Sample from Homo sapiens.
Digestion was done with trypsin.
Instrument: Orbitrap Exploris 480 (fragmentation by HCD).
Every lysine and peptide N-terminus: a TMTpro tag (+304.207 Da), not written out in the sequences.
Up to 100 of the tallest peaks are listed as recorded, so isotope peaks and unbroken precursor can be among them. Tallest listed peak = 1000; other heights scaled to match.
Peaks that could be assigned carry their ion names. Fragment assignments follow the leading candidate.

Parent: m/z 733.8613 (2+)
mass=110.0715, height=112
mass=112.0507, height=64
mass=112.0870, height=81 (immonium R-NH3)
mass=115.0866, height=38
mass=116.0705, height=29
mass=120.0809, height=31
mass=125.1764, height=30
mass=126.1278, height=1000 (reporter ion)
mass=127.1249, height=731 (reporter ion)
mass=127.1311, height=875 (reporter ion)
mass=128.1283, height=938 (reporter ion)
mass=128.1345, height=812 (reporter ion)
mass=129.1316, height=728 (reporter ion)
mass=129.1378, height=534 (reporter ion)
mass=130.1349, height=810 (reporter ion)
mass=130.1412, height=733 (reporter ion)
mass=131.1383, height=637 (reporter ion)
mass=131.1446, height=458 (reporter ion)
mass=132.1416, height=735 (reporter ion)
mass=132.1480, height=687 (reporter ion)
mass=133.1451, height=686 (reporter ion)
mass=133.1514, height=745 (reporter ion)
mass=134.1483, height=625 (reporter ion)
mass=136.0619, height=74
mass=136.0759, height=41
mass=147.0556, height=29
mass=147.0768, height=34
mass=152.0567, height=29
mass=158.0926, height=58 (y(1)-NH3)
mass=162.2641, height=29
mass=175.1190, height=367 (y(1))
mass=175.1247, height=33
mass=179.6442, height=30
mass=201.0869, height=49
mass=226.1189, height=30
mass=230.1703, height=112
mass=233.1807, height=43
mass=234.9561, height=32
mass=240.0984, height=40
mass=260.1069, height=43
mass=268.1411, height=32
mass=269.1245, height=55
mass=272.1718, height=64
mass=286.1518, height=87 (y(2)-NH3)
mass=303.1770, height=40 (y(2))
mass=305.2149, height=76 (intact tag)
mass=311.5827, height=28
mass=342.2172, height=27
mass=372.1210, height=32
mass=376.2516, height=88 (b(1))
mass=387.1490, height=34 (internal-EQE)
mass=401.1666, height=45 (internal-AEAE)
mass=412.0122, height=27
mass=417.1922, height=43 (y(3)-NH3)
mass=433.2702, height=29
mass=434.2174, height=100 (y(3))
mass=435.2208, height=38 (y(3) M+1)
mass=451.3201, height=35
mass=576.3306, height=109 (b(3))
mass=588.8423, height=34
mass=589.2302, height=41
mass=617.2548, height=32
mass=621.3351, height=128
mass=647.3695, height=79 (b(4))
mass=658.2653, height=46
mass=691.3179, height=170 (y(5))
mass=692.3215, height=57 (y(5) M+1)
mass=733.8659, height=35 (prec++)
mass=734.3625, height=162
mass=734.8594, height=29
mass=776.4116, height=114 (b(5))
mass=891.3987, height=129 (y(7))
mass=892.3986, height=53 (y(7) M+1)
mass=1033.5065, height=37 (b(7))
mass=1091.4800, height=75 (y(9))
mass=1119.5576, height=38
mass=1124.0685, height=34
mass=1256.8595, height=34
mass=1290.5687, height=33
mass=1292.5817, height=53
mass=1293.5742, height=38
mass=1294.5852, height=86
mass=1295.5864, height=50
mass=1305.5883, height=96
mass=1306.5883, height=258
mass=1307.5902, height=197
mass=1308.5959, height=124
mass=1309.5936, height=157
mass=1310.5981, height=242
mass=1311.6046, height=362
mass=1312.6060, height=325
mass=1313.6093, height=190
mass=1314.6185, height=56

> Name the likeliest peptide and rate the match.
AAEAEQEMQR
ID confidence: very strong, 99%

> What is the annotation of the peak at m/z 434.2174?
The ion y(3) accounts for m/z 434.2174: the last 3 residues (MQR), charge 1+.

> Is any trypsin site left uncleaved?
The peptide contains none.